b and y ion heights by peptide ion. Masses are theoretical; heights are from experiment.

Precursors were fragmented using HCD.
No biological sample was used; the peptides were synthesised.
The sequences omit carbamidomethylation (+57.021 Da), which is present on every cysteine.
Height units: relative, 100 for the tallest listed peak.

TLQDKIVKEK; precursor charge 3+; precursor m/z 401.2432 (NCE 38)
147.113	100 = y1
215.139	24 = b2
276.155	83 = y2
404.250	80 = y3
503.319	81 = y4
616.403	37 = y5
744.498	18 = y6
859.525	30 = y7

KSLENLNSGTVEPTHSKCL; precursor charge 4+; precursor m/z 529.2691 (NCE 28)
132.102	5 = y1
216.134	3 = b2
286.656	4 = b5(2+)
292.133	25 = y2
322.663	11 = y5(2+)
329.218	8 = b3
343.198	6 = b6(2+)
357.515	5 = y9(3+)
400.219	9 = b7(2+)
421.713	47 = y7(2+)
443.735	21 = b8(2+)
458.261	20 = b4
477.230	32 = y13(3+)
486.234	28 = y8(2+)
507.260	16 = y4
535.769	55 = y9(2+)
572.304	100 = b5
586.292	44 = y10(2+)
614.803	81 = y11(2+)
644.318	12 = y5
658.319	85 = y12(2+)
662.658	5 = y18(3+)
685.388	65 = b6
715.341	35 = y13(2+)
745.366	4 = y6
799.431	23 = b7
842.419	53 = y7
943.484	3 = b9
971.461	13 = y8
1070.530	4 = y9

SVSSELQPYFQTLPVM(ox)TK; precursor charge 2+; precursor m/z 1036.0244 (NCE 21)
147.113	4 = y1
248.160	6 = y2
395.196	8 = y3
490.214	14 = b5
591.317	93 = y5
603.298	19 = b6
670.850	4 = y11(2+)
704.401	8 = y6
731.357	43 = b7
734.879	4 = y12(2+)
805.449	8 = y7
933.507	8 = y8
942.974	4 = y16(2+)
992.508	6 = y17(2+)
1243.639	8 = y10
1340.692	100 = y11
1468.750	14 = y12
1480.732	13 = b13
1581.834	6 = y13

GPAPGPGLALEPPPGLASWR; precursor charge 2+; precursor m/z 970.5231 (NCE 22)
155.081	6 = b2
175.119	12 = y1
323.171	59 = b4
477.246	7 = b6
647.351	7 = b8
718.388	12 = b9
809.441	76 = y16(2+)
831.472	7 = b10
857.967	87 = y17(2+)
883.478	100 = y8
893.486	40 = y18(2+)
960.515	44 = b11
980.531	61 = y9
1057.568	48 = b12
1109.574	7 = y10
1463.801	7 = y14
1617.875	35 = y16

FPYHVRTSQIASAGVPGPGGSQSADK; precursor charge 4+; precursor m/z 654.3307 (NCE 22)
147.113	1 = y1
262.140	1 = y2
333.177	1 = y3
408.192	1 = b3
420.209	1 = y4
423.701	17 = y9(2+)
452.212	1 = y10(2+)
463.242	1 = b12(3+)
500.738	100 = y11(2+)
505.928	2 = b14(3+)
538.951	1 = b15(3+)
548.267	1 = y5
550.273	1 = y12(2+)
558.783	1 = b9(2+)
571.302	2 = b16(3+)
590.309	1 = b17(3+)
615.325	1 = b10(2+)
635.299	1 = y6
644.319	1 = b5
650.844	2 = b11(2+)
692.321	1 = y7
694.359	2 = b12(2+)
729.878	2 = b13(2+)
749.342	2 = y8
749.878	1 = y17(2+)
758.389	37 = b14(2+)
761.382	1 = b23(3+)
790.731	2 = y24(3+)
800.420	1 = b6
807.923	48 = b15(2+)
846.395	4 = y9
884.960	5 = b17(2+)
903.417	4 = y10
1000.469	5 = y11

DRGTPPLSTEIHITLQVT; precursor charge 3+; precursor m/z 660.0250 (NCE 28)
110.071	3 = H immonium
120.066	26 = y1
219.134	18 = y2
264.132	4 = b5(2+)
312.659	10 = b6(2+)
369.201	4 = b7(2+)
412.717	2 = b8(2+)
430.204	6 = b4
527.762	2 = b10(2+)
584.304	2 = b11(2+)
652.833	15 = b12(2+)
709.375	20 = b13(2+)
737.394	6 = b7
759.899	30 = b14(2+)
816.441	24 = b15(2+)
824.426	3 = b8
880.471	100 = b16(2+)
930.005	10 = b17(2+)
1054.516	2 = b10
1167.600	2 = b11

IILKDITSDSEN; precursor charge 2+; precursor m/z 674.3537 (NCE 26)
133.061	100 = y1
227.175	67 = b2
262.103	19 = y2
340.259	10 = b3
349.135	14 = y3
399.260	1 = b7(2+)
442.776	1 = b8(2+)
464.162	7 = y4
468.354	5 = b4
500.290	11 = b9(2+)
543.806	15 = b10(2+)
551.194	16 = y5
561.270	4 = y10(2+)
583.381	22 = b5
608.327	4 = b11(2+)
617.812	2 = y11(2+)
652.242	22 = y6
696.465	42 = b6
765.326	2 = y7
797.513	31 = b7
880.353	2 = y8
884.545	13 = b8
999.572	37 = b9
1008.448	15 = y9
1086.604	26 = b10
1121.532	50 = y10
1215.647	40 = b11
1234.616	5 = y11

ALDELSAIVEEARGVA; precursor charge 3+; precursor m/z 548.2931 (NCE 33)
185.128	20 = b2
300.155	9 = b3
402.246	6 = y4
429.198	12 = b4
473.283	35 = y5
542.282	8 = b5
602.326	53 = y6
629.314	14 = b6
700.351	27 = b7
731.368	100 = y7
813.435	10 = b8
830.437	55 = y8
943.521	9 = y9
1014.558	5 = y10
1101.590	9 = y11

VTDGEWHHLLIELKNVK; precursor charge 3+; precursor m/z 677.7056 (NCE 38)
147.113	100 = y1
201.123	72 = b2
246.181	31 = y2
360.224	60 = y3
488.319	30 = y4
601.403	31 = y5
730.446	33 = y6
858.483	15 = y14(2+)
956.614	32 = y8
1069.698	14 = y9
1206.757	27 = y10

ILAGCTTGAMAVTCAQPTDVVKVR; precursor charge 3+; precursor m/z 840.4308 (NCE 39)
175.119	34 = y1
227.175	38 = b2
274.187	8 = y2
298.213	4 = b3
355.234	3 = b4
402.282	12 = y3
457.277	6 = y8(2+)
501.351	15 = y4
600.419	59 = y5
715.446	13 = y6
816.494	8 = y7
845.419	10 = b9
913.547	100 = y8
976.459	5 = b10
1041.605	13 = y9
1047.496	3 = b11
1112.642	21 = y10
1272.673	18 = y11
1373.721	28 = y12
1472.789	10 = y13
1543.826	10 = y14
1674.867	4 = y15

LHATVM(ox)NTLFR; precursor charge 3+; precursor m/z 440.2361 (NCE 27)
175.119	20 = y1
218.139	2 = y3(2+)
251.150	48 = b2
268.663	2 = y4(2+)
322.187	66 = y2
335.173	12 = b6(2+)
399.202	4 = y6(2+)
423.235	20 = b4
435.271	100 = y3
442.718	11 = b8(2+)
522.303	55 = b5
536.319	29 = y4
650.362	57 = y5
669.339	17 = b6
783.382	9 = b7
797.397	4 = y6

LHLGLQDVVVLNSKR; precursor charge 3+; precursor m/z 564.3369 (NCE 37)
175.119	28 = y1
251.150	55 = b2
303.214	2 = y2
309.190	9 = y5(2+)
331.703	3 = b6(2+)
358.724	7 = y6(2+)
364.234	20 = b3
389.216	10 = b7(2+)
390.246	11 = y3
408.259	2 = y7(2+)
421.256	11 = b4
504.289	47 = y4
534.340	19 = b5
617.373	82 = y5
662.398	11 = b6
716.441	100 = y6
777.425	63 = b7
815.510	70 = y7
876.494	32 = b8
914.578	9 = y8
975.562	17 = b9
1029.605	23 = y9
1157.664	5 = y10

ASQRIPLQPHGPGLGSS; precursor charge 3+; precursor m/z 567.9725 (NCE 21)
106.050	18 = y1
159.076	4 = b2
193.082	21 = y2
222.122	1 = b4(2+)
250.103	7 = y3
278.664	2 = b5(2+)
327.190	4 = b6(2+)
363.187	1 = y4
383.732	8 = b7(2+)
404.701	5 = y9(2+)
443.236	1 = b4
447.761	33 = b8(2+)
468.730	2 = y10(2+)
496.288	1 = b9(2+)
517.262	1 = y6
564.817	3 = b10(2+)
573.799	4 = y12(2+)
593.328	2 = b11(2+)
630.341	1 = y13(2+)
641.854	1 = b12(2+)
670.365	8 = b13(2+)
708.391	3 = y14(2+)
711.342	1 = y8
726.907	58 = b14(2+)
755.418	100 = b15(2+)
766.457	6 = b7
772.421	10 = y15(2+)
798.934	76 = b16(2+)
808.395	24 = y9
815.937	2 = y16(2+)
894.516	5 = b8
936.453	3 = y10
1049.537	1 = y11
1128.627	1 = b10
1146.590	1 = y12
1185.649	1 = b11